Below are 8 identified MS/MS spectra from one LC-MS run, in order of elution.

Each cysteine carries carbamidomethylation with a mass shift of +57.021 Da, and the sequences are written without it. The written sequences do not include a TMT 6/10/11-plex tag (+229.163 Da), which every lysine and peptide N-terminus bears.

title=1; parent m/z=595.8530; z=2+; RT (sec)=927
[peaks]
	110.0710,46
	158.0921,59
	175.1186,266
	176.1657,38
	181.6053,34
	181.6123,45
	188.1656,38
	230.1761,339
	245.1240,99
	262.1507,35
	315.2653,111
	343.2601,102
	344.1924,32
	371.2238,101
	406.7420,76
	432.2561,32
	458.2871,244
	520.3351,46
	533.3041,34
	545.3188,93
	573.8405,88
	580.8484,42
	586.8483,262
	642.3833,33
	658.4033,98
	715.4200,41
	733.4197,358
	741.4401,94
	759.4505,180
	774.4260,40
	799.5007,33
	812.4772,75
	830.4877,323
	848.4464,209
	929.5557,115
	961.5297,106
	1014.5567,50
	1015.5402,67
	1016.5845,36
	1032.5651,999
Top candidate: IDSLTAVSR
Match confidence: 99%
Mass error: +3.8 ppm; Matched intensity: 57%; Organism: Escherichia coli; Neutral mass: 1189.691 Da
Fragment annotation: [(158.0921, "y1-NH3"), (175.1186, "y1"), (245.1240, "y2-NH3"), (262.1507, "y2"), (315.2653, "a1"), (343.2601, "b1"), (344.1924, "y3-NH3"), (432.2561, "y4"), (458.2871, "b2"), (533.3041, "y5"), (545.3188, "b3"), (586.8483, "parent-H2O++"), (658.4033, "b4"), (715.4200, "y7-H2O"), (733.4197, "y7"), (741.4401, "b5-H2O"), (759.4505, "b5"), (812.4772, "b6-H2O"), (830.4877, "b6"), (848.4464, "y8"), (929.5557, "b7"), (1016.5845, "b8")]

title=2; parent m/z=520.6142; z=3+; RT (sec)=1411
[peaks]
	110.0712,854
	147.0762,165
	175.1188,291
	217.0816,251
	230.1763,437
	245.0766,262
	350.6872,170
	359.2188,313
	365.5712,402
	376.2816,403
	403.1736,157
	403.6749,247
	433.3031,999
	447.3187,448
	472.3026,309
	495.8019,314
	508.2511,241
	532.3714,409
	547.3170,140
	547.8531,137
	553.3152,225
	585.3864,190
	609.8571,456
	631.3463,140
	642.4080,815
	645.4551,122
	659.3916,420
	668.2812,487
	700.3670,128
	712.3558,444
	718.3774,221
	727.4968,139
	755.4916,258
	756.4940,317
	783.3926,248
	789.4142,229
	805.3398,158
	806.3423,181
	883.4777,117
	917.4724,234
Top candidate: EILGIHCFGER
Match confidence: 99%
Mass error: +5.0 ppm; Matched intensity: 34%; Organism: Escherichia coli; Neutral mass: 1558.821 Da
Fragment annotation: [(110.0712, "imm. H"), (175.1188, "y1"), (359.2188, "b1"), (403.1736, "y6++"), (472.3026, "b2"), (508.2511, "y4"), (585.3864, "b3"), (642.4080, "b4"), (668.2812, "y5"), (727.4968, "a5"), (755.4916, "b5"), (805.3398, "y6")]

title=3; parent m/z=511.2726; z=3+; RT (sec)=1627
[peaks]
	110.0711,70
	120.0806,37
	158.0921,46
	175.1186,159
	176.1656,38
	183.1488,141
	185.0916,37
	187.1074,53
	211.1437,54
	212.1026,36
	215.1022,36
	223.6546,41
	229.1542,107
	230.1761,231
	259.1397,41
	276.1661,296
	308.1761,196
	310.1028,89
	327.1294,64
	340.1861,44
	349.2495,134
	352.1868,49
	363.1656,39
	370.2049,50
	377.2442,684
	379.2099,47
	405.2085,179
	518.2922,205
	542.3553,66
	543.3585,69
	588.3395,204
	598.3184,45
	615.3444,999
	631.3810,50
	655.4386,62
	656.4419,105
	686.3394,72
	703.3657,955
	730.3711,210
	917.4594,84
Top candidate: FPNDVDPIETR
Match confidence: 99%
Mass error: +5.1 ppm; Matched intensity: 65%; Organism: Escherichia coli; Neutral mass: 1530.796 Da
Fragment annotation: [(120.0806, "imm. F"), (158.0921, "y1-NH3"), (175.1186, "y1"), (183.1488, "int(PI-CO)"), (187.1074, "int(DV-CO)"), (211.1437, "int(PI)"), (212.1026, "int(PN)"), (215.1022, "int(DV)"), (259.1397, "y2-NH3"), (276.1661, "y2"), (308.1761, "y5++"), (327.1294, "int(PND)"), (340.1861, "int(PIE)"), (405.2085, "y3"), (518.2922, "y4"), (598.3184, "y5-NH3"), (615.3444, "y5"), (686.3394, "b4-NH3"), (703.3657, "b4"), (730.3711, "y6"), (917.4594, "b6")]

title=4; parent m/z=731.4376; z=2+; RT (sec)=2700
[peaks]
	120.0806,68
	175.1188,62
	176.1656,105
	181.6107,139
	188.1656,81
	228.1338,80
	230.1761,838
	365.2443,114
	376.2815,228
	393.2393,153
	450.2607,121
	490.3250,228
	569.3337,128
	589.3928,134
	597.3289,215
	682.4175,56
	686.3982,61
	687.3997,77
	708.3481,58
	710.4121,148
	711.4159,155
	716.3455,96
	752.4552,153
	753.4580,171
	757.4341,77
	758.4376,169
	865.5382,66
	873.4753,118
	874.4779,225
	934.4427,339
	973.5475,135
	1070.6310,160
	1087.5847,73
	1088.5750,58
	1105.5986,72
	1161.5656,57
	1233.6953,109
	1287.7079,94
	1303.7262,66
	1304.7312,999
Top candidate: YGFIYVNK
Match confidence: 99%
Mass error: +11.8 ppm; Matched intensity: 30%; Organism: Escherichia coli; Neutral mass: 1460.861 Da
Fragment annotation: [(120.0806, "imm. F"), (365.2443, "a1"), (376.2815, "y1"), (393.2393, "b1"), (450.2607, "b2"), (490.3250, "y2"), (569.3337, "a3"), (589.3928, "y3"), (597.3289, "b3"), (682.4175, "a4"), (710.4121, "b4"), (752.4552, "y4"), (865.5382, "y5"), (873.4753, "b5")]

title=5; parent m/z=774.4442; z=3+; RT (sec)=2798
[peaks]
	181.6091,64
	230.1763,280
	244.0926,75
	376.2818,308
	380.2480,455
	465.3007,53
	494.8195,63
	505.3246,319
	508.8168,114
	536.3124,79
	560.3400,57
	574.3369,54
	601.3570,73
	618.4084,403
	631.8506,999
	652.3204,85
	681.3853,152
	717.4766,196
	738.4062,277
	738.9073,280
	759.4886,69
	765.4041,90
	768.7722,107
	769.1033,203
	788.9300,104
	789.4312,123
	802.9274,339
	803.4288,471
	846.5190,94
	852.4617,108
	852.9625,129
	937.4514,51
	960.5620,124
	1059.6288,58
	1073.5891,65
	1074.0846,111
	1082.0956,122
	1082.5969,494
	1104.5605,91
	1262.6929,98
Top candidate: GKDLGSMDVNEVIEK
Match confidence: 99%
Mass error: +8.2 ppm; Matched intensity: 73%; Organism: Escherichia coli; Neutral mass: 2320.311 Da
Fragment annotation: [(376.2818, "y1"), (380.2480, "b3++"), (465.3007, "b5++"), (505.3246, "y2"), (508.8168, "b6++"), (574.3369, "b7++"), (618.4084, "y3"), (631.8506, "b8++"), (681.3853, "b9++"), (717.4766, "y4"), (738.4062, "b10++"), (738.9073, "b10++ iso1"), (759.4886, "b3"), (768.7722, "parent-NH3+++"), (769.1033, "parent-NH3+++ iso1"), (802.9274, "b11++"), (803.4288, "b11++ iso1"), (846.5190, "y5"), (852.4617, "b12++"), (852.9625, "b12++ iso1"), (960.5620, "y6"), (1059.6288, "y7"), (1262.6929, "b8")]

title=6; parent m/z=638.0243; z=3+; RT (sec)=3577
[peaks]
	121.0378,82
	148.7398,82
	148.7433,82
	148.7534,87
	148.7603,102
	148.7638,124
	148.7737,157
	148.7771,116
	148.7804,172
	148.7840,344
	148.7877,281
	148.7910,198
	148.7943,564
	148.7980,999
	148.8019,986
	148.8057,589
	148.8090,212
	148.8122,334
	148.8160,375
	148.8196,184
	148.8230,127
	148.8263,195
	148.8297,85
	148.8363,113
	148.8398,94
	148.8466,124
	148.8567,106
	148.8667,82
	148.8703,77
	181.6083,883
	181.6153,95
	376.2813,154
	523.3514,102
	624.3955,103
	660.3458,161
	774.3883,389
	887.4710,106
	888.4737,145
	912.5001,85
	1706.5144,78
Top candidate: VDTDNILNSSTFK
Match confidence: 90%
Mass error: +8.1 ppm; Matched intensity: 12%; Organism: Escherichia coli; Neutral mass: 1911.051 Da
Fragment annotation: [(376.2813, "y1"), (523.3514, "y2"), (624.3955, "y3"), (660.3458, "b4"), (774.3883, "b5"), (887.4710, "b6"), (912.5001, "y6")]

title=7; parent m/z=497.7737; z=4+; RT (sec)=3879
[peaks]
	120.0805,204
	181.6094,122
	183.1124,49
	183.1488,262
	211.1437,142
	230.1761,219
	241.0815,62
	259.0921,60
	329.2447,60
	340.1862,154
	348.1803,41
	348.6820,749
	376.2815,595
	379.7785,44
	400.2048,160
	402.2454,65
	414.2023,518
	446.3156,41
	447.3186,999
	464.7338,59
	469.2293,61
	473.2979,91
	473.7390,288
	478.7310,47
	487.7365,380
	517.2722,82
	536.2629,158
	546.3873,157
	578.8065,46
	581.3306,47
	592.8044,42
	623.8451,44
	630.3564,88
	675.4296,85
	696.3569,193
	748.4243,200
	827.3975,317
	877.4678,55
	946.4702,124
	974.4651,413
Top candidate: VHDDMFPLEEVAK
Match confidence: 99%
Mass error: +8.4 ppm; Matched intensity: 75%; Organism: Escherichia coli; Neutral mass: 1987.066 Da
Fragment annotation: [(120.0805, "imm. F"), (183.1488, "int(PL-CO)"), (211.1437, "int(PL)"), (241.0815, "int(EE-H2O)"), (259.0921, "int(EE)"), (329.2447, "b1"), (348.6820, "b4++"), (376.2815, "y1"), (414.2023, "b5++"), (447.3186, "y2"), (469.2293, "int(PLEE)"), (478.7310, "b6-H2O++"), (487.7365, "b6++"), (536.2629, "b7++"), (546.3873, "y3"), (581.3306, "b3"), (592.8044, "b8++"), (675.4296, "y4"), (696.3569, "b4"), (827.3975, "b5"), (946.4702, "a6"), (974.4651, "b6")]

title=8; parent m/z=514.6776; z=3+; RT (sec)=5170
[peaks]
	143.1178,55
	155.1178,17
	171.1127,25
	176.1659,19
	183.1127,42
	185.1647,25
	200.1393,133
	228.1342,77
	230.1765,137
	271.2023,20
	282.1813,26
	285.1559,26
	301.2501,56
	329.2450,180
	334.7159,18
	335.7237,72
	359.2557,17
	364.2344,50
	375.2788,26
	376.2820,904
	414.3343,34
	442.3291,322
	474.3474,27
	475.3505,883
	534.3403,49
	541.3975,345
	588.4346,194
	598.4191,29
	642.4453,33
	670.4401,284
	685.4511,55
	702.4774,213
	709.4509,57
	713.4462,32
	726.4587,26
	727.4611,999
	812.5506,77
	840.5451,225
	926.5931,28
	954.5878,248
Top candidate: VIVEGINLVK
Match confidence: 99%
Mass error: +9.8 ppm; Matched intensity: 86%; Organism: Escherichia coli; Neutral mass: 1541.011 Da
Fragment annotation: [(143.1178, "int(GI-CO)"), (171.1127, "int(GI)"), (301.2501, "a1"), (329.2450, "b1"), (359.2557, "y1-NH3"), (376.2820, "y1"), (414.3343, "a2"), (442.3291, "b2"), (475.3505, "y2"), (541.3975, "b3"), (588.4346, "y3"), (642.4453, "a4"), (670.4401, "b4"), (685.4511, "y4-NH3"), (702.4774, "y4"), (709.4509, "b5-H2O"), (727.4611, "b5"), (812.5506, "a6"), (840.5451, "b6"), (926.5931, "a7"), (954.5878, "b7")]

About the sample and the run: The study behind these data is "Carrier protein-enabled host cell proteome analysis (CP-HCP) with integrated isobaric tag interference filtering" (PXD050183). The origin of the sample is Escherichia coli. Experimental condition: strain: DH5-alpha; material: cell lysate digest; medium: LB broth. Proteolysis was carried out with trypsin. Spectra from Orbitrap Fusion, fragmentation method HCD.